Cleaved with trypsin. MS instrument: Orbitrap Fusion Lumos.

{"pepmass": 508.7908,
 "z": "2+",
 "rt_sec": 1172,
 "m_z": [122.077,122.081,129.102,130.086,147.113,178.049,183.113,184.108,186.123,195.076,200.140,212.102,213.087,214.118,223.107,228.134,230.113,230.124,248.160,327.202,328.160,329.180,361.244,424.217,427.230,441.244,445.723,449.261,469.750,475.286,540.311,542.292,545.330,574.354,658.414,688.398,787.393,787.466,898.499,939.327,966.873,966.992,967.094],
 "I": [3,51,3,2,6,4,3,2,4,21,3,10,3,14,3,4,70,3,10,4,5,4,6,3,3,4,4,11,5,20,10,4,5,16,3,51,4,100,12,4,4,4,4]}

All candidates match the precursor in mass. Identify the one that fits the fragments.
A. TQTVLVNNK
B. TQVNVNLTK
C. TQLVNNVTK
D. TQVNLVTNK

Answer: B
Matches among the b and y ions: 3 for A, 10 for B, 4 for C and 6 for D.

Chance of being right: 99%
Fragment ions: y(1)-H2O = 129.102, y(1)-NH3 = 130.086, y(1) = 147.113, internal VN-CO = 186.123, internal QV-CO = 200.140, b(2)-H2O = 212.102, b(2)-NH3 = 213.087, internal VN = 214.118, internal QV = 228.134, b(2) = 230.113, y(2) = 248.160, internal VNL = 327.202, internal NVN = 328.160, b(3) = 329.180, y(3) = 361.244, internal VNVN = 427.230, internal QVNV = 441.244, y(8)-H2O^2+ = 449.261, y(4) = 475.286, b(5) = 542.292, y(5) = 574.354, y(6) = 688.398, y(7) = 787.466, y(8)-NH3 = 898.499